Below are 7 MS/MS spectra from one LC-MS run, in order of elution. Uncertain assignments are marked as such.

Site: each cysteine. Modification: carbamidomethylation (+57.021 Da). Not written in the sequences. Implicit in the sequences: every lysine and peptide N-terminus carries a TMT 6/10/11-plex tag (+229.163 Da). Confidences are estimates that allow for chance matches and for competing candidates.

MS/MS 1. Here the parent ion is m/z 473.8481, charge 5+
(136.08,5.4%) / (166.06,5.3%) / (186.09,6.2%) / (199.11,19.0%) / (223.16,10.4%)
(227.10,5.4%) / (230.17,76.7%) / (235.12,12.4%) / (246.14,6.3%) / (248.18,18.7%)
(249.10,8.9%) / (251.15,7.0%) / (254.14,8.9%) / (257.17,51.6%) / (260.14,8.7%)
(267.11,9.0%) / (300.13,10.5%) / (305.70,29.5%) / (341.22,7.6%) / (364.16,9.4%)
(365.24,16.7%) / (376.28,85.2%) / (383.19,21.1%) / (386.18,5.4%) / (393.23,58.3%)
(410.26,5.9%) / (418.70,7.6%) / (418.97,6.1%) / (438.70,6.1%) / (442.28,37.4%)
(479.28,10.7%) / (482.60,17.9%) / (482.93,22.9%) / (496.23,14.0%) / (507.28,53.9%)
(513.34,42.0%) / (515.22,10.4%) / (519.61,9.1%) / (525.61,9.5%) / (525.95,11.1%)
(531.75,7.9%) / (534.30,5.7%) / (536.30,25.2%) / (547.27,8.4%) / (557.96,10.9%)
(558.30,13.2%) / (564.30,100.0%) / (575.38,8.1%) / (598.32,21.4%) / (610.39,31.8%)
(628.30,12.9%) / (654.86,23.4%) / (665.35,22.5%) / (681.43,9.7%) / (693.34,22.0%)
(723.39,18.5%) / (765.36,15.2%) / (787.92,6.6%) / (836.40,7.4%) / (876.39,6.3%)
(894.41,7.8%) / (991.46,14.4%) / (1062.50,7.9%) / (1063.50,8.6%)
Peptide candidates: {"YNGEPEHIERNDAPHK selected as M+1": "99%"}
Elemental formula: C97[13C]8H160N28[15N]2O32
Intensity explained: 77%
Bond coverage: 12 of 15
Source protein: Delta(14)-sterol reductase LBR (LBR, Q14739)
Fragment annotation:
m/z 136.08: imm Y
m/z 199.11: int. EP-CO
m/z 223.16: int. HI-CO
m/z 227.10: int. EP
m/z 230.17: whole tag
m/z 235.12: int. PH
m/z 249.10: int. EH-H2O
m/z 251.15: int. HI
m/z 257.17: y2++
m/z 267.11: int. EH
m/z 305.70: y3++
m/z 341.22: y4++
m/z 364.16: int. PEH
m/z 365.24: a1
m/z 376.28: y1
m/z 386.18: int. RND
m/z 393.23: b1
m/z 479.28: a2
m/z 482.60: y10+++
m/z 482.93: y10+++ isotope
m/z 507.28: b2
m/z 513.34: y2
m/z 515.22: int. ERND
m/z 525.61: y11+++
m/z 525.95: y11+++ isotope
m/z 536.30: a3
m/z 547.27: b3-NH3
m/z 557.96: y12+++
m/z 558.30: y12+++ isotope
m/z 564.30: b3
m/z 598.32: y8++
m/z 610.39: y3
m/z 654.86: y9++
m/z 665.35: a4
m/z 681.43: y4
m/z 693.34: b4
m/z 723.39: y10++
m/z 787.92: y11++

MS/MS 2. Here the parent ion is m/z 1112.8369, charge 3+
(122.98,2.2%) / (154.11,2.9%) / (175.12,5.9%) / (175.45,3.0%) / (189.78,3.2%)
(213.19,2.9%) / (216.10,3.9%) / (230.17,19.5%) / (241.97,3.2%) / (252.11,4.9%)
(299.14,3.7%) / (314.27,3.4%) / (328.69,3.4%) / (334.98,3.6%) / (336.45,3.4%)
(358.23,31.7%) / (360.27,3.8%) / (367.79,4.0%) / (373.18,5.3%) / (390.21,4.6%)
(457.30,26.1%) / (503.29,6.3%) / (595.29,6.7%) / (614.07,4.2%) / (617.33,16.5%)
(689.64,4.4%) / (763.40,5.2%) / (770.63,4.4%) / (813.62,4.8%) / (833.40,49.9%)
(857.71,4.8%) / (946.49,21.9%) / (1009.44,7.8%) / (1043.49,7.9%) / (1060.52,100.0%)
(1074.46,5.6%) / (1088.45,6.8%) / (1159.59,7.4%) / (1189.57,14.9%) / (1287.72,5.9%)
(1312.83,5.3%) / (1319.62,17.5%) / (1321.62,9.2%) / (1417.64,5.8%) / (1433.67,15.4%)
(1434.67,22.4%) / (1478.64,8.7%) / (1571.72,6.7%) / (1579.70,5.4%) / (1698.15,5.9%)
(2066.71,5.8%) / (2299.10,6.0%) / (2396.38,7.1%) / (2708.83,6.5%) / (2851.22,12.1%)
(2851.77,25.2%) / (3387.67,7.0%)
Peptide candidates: {"QVCTDINECETGQHNCVPNSVCINTR selected as M+2": "99%"}
Elemental formula: C129[13C]4H217N42[15N]O49S4
Intensity explained: 66%
Bond coverage: 15 of 25
Source protein: Cartilage oligomeric matrix protein (COMP, P49747)
Fragment annotation:
m/z 175.12: y1
m/z 216.10: int. NT
m/z 230.17: whole tag
m/z 252.11: int. HN
m/z 299.14: int. PNS
m/z 358.23: b1
m/z 373.18: y3-NH3
m/z 390.21: y3
m/z 457.30: b2
m/z 503.29: y4
m/z 617.33: b3
m/z 833.40: b5
m/z 946.49: b6
m/z 1060.52: b7
m/z 1088.45: b16++
m/z 1159.59: y10
m/z 1189.57: b8
m/z 1319.62: y11
m/z 1433.67: y12
m/z 1434.67: y12 isotope
m/z 1478.64: b10
m/z 1579.70: b11

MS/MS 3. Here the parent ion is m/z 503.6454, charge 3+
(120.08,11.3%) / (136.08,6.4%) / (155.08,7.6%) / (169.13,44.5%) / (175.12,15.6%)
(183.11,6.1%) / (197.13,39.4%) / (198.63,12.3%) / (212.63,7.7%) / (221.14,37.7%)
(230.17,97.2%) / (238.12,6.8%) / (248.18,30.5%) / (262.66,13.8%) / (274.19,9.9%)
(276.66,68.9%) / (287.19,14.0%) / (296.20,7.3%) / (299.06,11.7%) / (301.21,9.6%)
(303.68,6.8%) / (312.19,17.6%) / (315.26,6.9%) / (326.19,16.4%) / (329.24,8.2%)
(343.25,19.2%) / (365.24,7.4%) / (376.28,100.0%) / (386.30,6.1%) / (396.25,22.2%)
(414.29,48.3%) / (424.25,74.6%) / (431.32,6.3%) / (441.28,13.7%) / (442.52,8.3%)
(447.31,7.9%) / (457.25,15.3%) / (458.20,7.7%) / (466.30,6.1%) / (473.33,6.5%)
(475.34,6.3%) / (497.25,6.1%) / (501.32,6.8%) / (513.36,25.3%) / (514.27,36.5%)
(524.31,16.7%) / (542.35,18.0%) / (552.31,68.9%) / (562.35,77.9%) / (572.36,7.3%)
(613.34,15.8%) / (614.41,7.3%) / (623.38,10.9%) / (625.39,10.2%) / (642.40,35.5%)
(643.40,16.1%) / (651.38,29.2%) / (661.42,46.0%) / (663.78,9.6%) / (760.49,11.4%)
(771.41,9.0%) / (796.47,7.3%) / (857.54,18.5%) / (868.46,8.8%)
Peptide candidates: {"GHQVPVVWK selected as M+1": "99%"}
Elemental formula: C66[13C]8H116N16[15N]2O15
Intensity explained: 56%
Bond coverage: 8 of 8
Source protein: Inter-alpha-trypsin inhibitor heavy chain H5 (ITIH5, Q86UX2)
Fragment annotation:
m/z 169.13: int. VP-CO
m/z 197.13: int. VP
m/z 212.63: b2++
m/z 230.17: whole tag
m/z 276.66: b3++
m/z 287.19: b1
m/z 296.20: int. VPV
m/z 326.19: b4++
m/z 376.28: y1
m/z 396.25: a2
m/z 424.25: b2
m/z 524.31: a3
m/z 552.31: b3
m/z 562.35: y2
m/z 623.38: a4
m/z 651.38: b4
m/z 661.42: y3
m/z 760.49: y4
m/z 857.54: y5

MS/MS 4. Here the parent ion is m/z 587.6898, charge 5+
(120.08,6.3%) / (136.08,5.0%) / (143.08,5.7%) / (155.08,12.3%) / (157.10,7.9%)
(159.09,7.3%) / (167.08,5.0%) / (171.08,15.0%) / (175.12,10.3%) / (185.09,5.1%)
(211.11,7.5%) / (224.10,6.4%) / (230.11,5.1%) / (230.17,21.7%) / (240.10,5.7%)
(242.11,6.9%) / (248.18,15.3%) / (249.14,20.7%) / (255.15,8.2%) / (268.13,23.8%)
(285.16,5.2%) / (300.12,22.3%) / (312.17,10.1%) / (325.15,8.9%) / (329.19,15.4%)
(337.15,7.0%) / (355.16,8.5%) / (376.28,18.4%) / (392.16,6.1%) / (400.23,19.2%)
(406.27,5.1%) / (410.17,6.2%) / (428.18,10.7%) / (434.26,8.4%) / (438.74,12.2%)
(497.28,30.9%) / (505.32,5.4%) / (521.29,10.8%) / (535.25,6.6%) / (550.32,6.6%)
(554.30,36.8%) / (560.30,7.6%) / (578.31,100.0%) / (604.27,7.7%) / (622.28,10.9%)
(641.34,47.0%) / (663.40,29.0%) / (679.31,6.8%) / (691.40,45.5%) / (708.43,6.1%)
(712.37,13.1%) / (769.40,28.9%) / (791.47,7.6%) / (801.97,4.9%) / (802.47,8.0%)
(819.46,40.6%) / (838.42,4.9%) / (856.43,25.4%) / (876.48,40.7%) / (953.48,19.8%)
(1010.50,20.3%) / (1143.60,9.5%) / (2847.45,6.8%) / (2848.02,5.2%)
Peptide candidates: {"GFSGLQGPP(ox)GPP(ox)GSP(ox)GEQGPSGASGPAGPR": "60%"}
Fragment annotation:
m/z 120.08: imm F
m/z 143.08: int. P(ox)G-CO
m/z 155.08: int. GP
m/z 157.10: int. PS-CO
m/z 167.08: int. PS-H2O
m/z 171.08: int. P(ox)G
m/z 175.12: y1
m/z 185.09: int. PS
m/z 211.11: int. PP(ox)
m/z 224.10: int. GPS-H2O
m/z 230.17: whole tag
m/z 242.11: int. GPS
m/z 249.14: y5++
m/z 255.15: y2-NH3
m/z 268.13: int. GPP(ox)
m/z 300.12: int. P(ox)GE
m/z 312.17: y3-NH3
m/z 325.15: int. GPP(ox)G
m/z 329.19: y3
m/z 355.16: int. PP(ox)GS
m/z 400.23: y4
m/z 406.27: a2
m/z 428.18: int. P(ox)GEQ
m/z 434.26: b2
m/z 497.28: y5
m/z 521.29: b3
m/z 535.25: int. PP(ox)GPP(ox)G
m/z 550.32: a4
m/z 554.30: y6
m/z 560.30: b4-H2O
m/z 578.31: b4
m/z 641.34: y7
m/z 663.40: a5
m/z 691.40: b5
m/z 712.37: y8
m/z 769.40: y9
m/z 791.47: a6
m/z 819.46: b6
m/z 838.42: y10-H2O
m/z 856.43: y10
m/z 876.48: b7
m/z 953.48: y11
m/z 1010.50: y12
m/z 1143.60: b10

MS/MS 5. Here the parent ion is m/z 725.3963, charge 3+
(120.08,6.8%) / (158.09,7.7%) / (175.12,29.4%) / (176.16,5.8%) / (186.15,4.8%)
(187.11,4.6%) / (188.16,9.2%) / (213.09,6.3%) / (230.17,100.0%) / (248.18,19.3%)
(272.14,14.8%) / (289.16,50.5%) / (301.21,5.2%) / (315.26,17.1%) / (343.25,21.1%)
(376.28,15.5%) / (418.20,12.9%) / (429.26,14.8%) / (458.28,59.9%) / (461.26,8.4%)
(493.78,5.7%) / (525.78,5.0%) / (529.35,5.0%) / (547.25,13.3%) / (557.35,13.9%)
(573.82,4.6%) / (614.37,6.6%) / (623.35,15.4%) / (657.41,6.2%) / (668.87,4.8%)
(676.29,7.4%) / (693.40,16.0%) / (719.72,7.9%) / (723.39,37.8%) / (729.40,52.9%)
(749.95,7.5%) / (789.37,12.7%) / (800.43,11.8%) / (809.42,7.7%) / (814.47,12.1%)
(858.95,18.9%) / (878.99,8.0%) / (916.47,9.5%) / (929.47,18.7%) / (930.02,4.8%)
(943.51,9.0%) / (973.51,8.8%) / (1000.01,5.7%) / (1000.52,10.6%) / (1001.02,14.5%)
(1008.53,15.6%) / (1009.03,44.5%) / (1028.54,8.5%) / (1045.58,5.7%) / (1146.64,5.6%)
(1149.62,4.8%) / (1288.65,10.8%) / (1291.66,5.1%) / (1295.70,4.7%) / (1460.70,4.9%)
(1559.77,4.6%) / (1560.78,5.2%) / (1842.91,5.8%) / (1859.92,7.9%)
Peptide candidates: {"LDVGN(deam)AEVKLEEENR": "99%"}
Elemental formula: C87[13C]8H158N22[15N]2O33
Intensity explained: 69%
Bond coverage: 14 of 14
Source protein: B-cell receptor-associated protein 31 (BCAP31, P51572)
Fragment annotation:
m/z 158.09: y1-NH3
m/z 175.12: y1
m/z 230.17: whole tag
m/z 272.14: y2-NH3
m/z 289.16: y2
m/z 315.26: a1
m/z 343.25: b1
m/z 418.20: y3
m/z 458.28: b2
m/z 529.35: a3
m/z 547.25: y4
m/z 557.35: b3
m/z 573.82: y7++
m/z 614.37: b4
m/z 623.35: y8++
m/z 657.41: int. AEVK
m/z 676.29: y5
m/z 693.40: b9++
m/z 719.72: parent-NH3+++
m/z 723.39: y10++
m/z 729.40: b5
m/z 749.95: b10++
m/z 789.37: y6
m/z 800.43: b6
m/z 809.42: y12++
m/z 814.47: b11++
m/z 858.95: y13++
m/z 878.99: b12++
m/z 916.47: y14++
m/z 929.47: b7
m/z 943.51: b13++
m/z 1028.54: b8

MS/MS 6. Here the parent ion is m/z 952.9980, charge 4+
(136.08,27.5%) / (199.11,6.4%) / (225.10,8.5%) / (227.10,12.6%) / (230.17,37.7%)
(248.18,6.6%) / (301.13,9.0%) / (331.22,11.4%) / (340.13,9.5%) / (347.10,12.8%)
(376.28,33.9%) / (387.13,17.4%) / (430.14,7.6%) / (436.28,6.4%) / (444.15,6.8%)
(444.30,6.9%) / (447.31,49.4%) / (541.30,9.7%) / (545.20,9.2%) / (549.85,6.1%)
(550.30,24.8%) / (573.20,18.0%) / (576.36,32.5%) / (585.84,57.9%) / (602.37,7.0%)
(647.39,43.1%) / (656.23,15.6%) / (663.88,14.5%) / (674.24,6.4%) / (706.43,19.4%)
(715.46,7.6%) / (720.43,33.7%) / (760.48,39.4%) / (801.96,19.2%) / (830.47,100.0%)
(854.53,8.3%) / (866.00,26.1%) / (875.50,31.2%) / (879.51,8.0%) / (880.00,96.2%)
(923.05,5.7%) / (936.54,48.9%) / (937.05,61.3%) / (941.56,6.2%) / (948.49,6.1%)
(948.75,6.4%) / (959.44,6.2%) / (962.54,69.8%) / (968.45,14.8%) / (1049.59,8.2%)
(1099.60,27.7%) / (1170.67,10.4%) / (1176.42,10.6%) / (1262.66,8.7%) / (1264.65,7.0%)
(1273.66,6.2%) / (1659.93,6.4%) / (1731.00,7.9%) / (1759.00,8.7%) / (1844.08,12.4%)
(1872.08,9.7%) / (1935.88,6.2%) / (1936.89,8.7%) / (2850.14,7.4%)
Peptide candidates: {"TLSALRSPDVGLYGVIPECGETYHSDLAEAK selected as M+2": "99%"}
Elemental formula: C162[13C]8H270N40[15N]2O54S
Intensity explained: 89%
Bond coverage: 22 of 30
Source protein: Ras GTPase-activating-like protein IQGAP1 (IQGAP1, P46940)
Fragment annotation:
m/z 136.08: imm Y
m/z 199.11: int. PE-CO
m/z 225.10: int. HS
m/z 227.10: int. PE
m/z 230.17: whole tag
m/z 301.13: int. YH
m/z 331.22: b1
m/z 340.13: int. HSD
m/z 347.10: int. ECG
m/z 376.28: y1
m/z 387.13: int. PEC
m/z 436.28: b6++
m/z 444.15: int. PECG
m/z 444.30: b2
m/z 447.31: y2
m/z 541.30: y8-H2O++
m/z 550.30: y8++
m/z 573.20: int. PECGE
m/z 576.36: y3
m/z 585.84: b9++
m/z 602.37: b4
m/z 647.39: y4
m/z 663.88: b11++
m/z 674.24: int. PECGET
m/z 715.46: b5
m/z 720.43: b12++
m/z 760.48: y5
m/z 801.96: b13++
m/z 830.47: b14++
m/z 854.53: b6-NH3
m/z 875.50: y6
m/z 880.00: b15++
m/z 936.54: b16++
m/z 937.05: b16++ isotope
m/z 941.56: b7-NH3
m/z 959.44: y15-H2O++
m/z 962.54: y7
m/z 968.45: y15++
m/z 1049.59: b18++
m/z 1099.60: y8
m/z 1170.67: b9
m/z 1262.66: y9
m/z 1264.65: b22-NH3++
m/z 1659.93: b14
m/z 1731.00: a15
m/z 1759.00: b15
m/z 1844.08: a16
m/z 1872.08: b16
m/z 1935.88: y15
m/z 1936.89: y15 isotope

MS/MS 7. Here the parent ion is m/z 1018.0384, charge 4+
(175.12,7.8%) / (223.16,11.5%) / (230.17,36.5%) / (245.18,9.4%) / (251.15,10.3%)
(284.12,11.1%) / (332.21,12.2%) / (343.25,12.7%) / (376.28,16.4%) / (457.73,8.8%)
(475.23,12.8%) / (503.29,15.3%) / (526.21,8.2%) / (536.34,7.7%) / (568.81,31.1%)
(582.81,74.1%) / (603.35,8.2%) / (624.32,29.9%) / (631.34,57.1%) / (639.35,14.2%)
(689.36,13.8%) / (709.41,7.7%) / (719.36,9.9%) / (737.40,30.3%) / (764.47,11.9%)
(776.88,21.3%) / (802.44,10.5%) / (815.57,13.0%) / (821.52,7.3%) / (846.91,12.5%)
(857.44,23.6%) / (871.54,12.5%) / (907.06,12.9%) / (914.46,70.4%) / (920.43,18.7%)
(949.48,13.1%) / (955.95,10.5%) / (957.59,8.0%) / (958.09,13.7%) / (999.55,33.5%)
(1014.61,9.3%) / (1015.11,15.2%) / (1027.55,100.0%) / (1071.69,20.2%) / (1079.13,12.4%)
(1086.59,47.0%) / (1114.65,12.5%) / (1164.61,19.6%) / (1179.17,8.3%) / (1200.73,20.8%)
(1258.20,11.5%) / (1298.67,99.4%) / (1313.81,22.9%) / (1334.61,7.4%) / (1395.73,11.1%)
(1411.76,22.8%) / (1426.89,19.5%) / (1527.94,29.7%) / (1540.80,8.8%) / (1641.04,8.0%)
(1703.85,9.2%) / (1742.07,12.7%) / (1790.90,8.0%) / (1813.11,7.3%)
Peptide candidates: {"LCQPEGIHICDGTEAENTATLTLLEQQGLIRK selected as M+2": "99%"}
Elemental formula: C168[13C]8H294N46[15N]2O57S2
Intensity explained: 69%
Bond coverage: 25 of 31
Source protein: Phosphoenolpyruvate carboxykinase [GTP], mitochondrial (PCK2, Q16822)
Fragment annotation:
m/z 223.16: int. IH-CO
m/z 230.17: whole tag
m/z 251.15: int. IH
m/z 284.12: int. PEG
m/z 343.25: b1
m/z 376.28: y1
m/z 503.29: b2
m/z 526.21: int. HICD
m/z 536.34: y7++
m/z 582.81: b8++
m/z 603.35: a3
m/z 631.34: b3
m/z 639.35: b9++
m/z 719.36: b10++
m/z 764.47: y11++
m/z 776.88: b11++
m/z 815.57: y5
m/z 846.91: b13-H2O++
m/z 857.44: b5
m/z 871.54: y13++
m/z 907.06: y14++
m/z 914.46: b6
m/z 920.43: b14++
m/z 955.95: b15++
m/z 957.59: y15++
m/z 958.09: y15++ isotope
m/z 999.55: a7
m/z 1014.61: y16++
m/z 1015.11: y16++ isotope
m/z 1027.55: b7
m/z 1071.69: y7
m/z 1079.13: y17++
m/z 1114.65: y18++
m/z 1164.61: b8
m/z 1179.17: y19++
m/z 1200.73: y8
m/z 1258.20: y21++
m/z 1313.81: y9
m/z 1395.73: y23++
m/z 1426.89: y10
m/z 1527.94: y11
m/z 1641.04: y12
m/z 1742.07: y13
m/z 1813.11: y14

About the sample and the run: The sample was taken from Homo sapiens. Enzyme used for proteolysis: trypsin. Setup: Q Exactive, HCD.